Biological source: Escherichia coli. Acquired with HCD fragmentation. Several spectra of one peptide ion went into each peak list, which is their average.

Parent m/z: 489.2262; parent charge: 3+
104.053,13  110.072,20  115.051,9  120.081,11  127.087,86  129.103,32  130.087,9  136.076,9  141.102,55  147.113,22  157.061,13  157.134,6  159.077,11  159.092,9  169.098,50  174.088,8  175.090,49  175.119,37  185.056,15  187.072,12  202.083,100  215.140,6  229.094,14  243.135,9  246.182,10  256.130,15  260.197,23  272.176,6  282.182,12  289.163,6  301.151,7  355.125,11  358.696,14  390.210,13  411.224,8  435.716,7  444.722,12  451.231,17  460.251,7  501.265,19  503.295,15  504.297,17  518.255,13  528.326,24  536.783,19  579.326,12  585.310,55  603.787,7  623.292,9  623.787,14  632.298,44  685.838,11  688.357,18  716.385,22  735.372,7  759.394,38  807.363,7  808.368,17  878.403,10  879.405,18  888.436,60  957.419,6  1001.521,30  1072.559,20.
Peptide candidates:
#1 AMGGNFGDHKFER (firm)
Modifications: none
Order not shown by the fragments: A1-M2, G4-N5, G7-D8, F11-E12
Peak labels:
104.053,13 [Imm-M]  110.072,20 [Imm-H]  115.051,9 [?]  120.081,11 [Imm-F]  127.087,86 [?]  129.103,32 [?]  130.087,9 [?]  136.076,9 [?]  141.102,55 [?]  147.113,22 [?]  157.061,13 [?]  157.134,6 [?]  159.077,11 [?]  159.092,9 [?]  169.098,50 [?]  174.088,8 [?]  175.090,49 [a_2+]  175.119,37 [y_1+]  185.056,15 [?]  187.072,12 [?]  202.083,100 [?]  215.140,6 [?]  229.094,14 [internal GGN]  243.135,9 [?]  246.182,10 [?]  256.130,15 [?]  260.197,23 [?]  272.176,6 [?]  282.182,12 [?]  289.163,6 [?]  301.151,7 [?]  355.125,11 [?]  358.696,14 [y_5++]  390.210,13 [?]  411.224,8 [?]  435.716,7 [y_7-H2O++]  444.722,12 [y_7++]  451.231,17 [y_3+]  460.251,7 [?]  501.265,19 [?]  503.295,15 [?]  504.297,17 [?]  518.255,13 [y_8++]  528.326,24 [?]  536.783,19 [?]  579.326,12 [y_4+]  585.310,55 [?]  603.787,7 [y_10++]  623.292,9 [y_11-H2O++]  623.787,14 [y_11-NH3++]  632.298,44 [y_11++]  685.838,11 [?]  688.357,18 [?]  716.385,22 [y_5+]  735.372,7 [?]  759.394,38 [?]  807.363,7 [?]  808.368,17 [?]  878.403,10 [?]  879.405,18 [?]  888.436,60 [y_7+]  957.419,6 [?]  1001.521,30 [?]  1072.559,20 [?].